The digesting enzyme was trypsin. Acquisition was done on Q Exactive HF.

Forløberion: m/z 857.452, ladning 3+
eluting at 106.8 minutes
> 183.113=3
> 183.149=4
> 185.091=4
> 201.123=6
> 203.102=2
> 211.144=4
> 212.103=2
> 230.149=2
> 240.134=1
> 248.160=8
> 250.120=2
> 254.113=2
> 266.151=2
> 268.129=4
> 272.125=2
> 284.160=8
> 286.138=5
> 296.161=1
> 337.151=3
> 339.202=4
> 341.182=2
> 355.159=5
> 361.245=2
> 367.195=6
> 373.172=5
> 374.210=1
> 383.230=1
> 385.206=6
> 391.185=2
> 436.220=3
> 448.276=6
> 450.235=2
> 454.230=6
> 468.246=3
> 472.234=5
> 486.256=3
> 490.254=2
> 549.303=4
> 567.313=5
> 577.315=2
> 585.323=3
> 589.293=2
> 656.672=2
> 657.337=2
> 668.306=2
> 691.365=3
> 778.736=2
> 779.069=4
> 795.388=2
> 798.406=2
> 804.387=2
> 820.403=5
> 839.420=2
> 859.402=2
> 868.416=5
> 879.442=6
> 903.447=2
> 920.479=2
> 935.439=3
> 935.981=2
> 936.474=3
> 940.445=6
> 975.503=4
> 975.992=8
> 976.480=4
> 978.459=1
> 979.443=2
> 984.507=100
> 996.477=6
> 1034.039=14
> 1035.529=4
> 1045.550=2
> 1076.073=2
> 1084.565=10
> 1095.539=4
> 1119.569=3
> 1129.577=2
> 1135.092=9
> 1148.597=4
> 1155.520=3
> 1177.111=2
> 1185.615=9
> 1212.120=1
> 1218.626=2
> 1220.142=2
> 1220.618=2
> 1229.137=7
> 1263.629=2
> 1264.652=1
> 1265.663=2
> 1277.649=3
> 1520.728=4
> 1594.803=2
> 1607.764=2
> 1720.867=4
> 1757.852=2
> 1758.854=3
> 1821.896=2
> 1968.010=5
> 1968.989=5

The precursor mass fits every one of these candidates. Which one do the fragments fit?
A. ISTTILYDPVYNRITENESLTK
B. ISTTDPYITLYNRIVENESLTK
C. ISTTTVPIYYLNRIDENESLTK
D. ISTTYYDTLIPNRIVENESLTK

Choice C (ISTTTVPIYYLNRIDENESLTK).

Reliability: very strong
Marked peaks: y16++ at 984.507 | y17++ at 1034.039 | y18++ at 1084.565 | y20++ at 1185.615 | y19++ at 1135.092 | y16-NH3++ at 975.992 | y2 at 248.160 | b3-H2O at 284.160 | y21++ at 1229.137 | b4-H2O at 385.206 | y4 at 448.276 | b2 at 201.123 | y14++ at 879.442 | y16 at 1968.010 | y7 at 820.403 | internal PI-CO at 183.149 | y16-H2O++ at 975.503 | internal PI at 211.144 | internal TT-H2O at 185.091 | b5-H2O at 486.256 | y8 at 935.439 | y6 at 691.365 | b6-H2O at 585.323 | b2-H2O at 183.113 | y14 isotope at 1758.854 | y3 at 361.245 | y15++ at 935.981 | y13 at 1594.803 | y2-H2O at 230.149 | y21-NH3++ at 1220.618 | internal TT at 203.102 | y21-H2O++ at 1220.142 | y5 at 577.315 | y20-NH3++ at 1177.111 | internal STTT at 391.185 | y14 at 1757.852 | internal PIY at 374.210